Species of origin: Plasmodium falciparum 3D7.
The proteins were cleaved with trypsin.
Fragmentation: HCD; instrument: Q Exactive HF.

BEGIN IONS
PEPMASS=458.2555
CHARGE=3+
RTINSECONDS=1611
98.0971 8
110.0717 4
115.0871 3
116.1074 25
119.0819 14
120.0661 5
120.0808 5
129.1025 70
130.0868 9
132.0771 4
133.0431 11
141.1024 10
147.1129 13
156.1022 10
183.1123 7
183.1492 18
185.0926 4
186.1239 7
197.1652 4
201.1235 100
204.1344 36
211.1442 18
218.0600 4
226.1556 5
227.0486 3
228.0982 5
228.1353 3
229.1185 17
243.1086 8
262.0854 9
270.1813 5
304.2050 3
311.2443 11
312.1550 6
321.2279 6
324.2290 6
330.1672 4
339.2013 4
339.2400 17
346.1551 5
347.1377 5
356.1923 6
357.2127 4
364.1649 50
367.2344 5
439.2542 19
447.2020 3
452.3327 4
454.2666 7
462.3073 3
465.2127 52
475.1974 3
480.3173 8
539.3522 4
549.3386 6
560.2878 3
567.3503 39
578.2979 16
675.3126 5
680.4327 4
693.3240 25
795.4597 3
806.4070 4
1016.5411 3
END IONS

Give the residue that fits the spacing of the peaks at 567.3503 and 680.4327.
They sit 113.0824 apart, and that matches leucine or isoleucine (L/I) (residue mass 113.0841).

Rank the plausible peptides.
  DIKPLLDLTC[Carbamidomethyl]GK (99%)

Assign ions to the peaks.
| m/z | ion |
|---|---|
| 129.1025 | y1-H2O |
| 130.0868 | y1-NH3 |
| 133.0431 | C(cam) immonium |
| 147.1129 | y1 |
| 183.1492 | PL-CO internal |
| 186.1239 | y2-H2O |
| 201.1235 | a2 |
| 204.1344 | y2 |
| 211.1442 | PL internal |
| 218.0600 | C[Carbamidomethyl]G internal |
| 226.1556 | KP internal |
| 229.1185 | b2 |
| 262.0854 | TC[Carbamidomethyl] internal |
| 312.1550 | DLT-H2O internal |
| 324.2290 | PLL internal |
| 330.1672 | DLT internal |
| 339.2013 | b3-H2O |
| 339.2400 | IKP internal |
| 346.1551 | y3-H2O |
| 347.1377 | y3-NH3 |
| 357.2127 | b3 |
| 364.1649 | y3 |
| 439.2542 | PLLD internal |
| 447.2020 | y4-H2O |
| 454.2666 | b4 |
| 465.2127 | y4 |
| 539.3522 | a5 |
| 549.3386 | b5-H2O |
| 560.2878 | y5-H2O |
| 567.3503 | b5 |
| 578.2979 | y5 |
| 675.3126 | y6-H2O |
| 680.4327 | b6 |
| 693.3240 | y6 |
| 795.4597 | b7 |
| 806.4070 | y7 |
| 1016.5411 | y9 |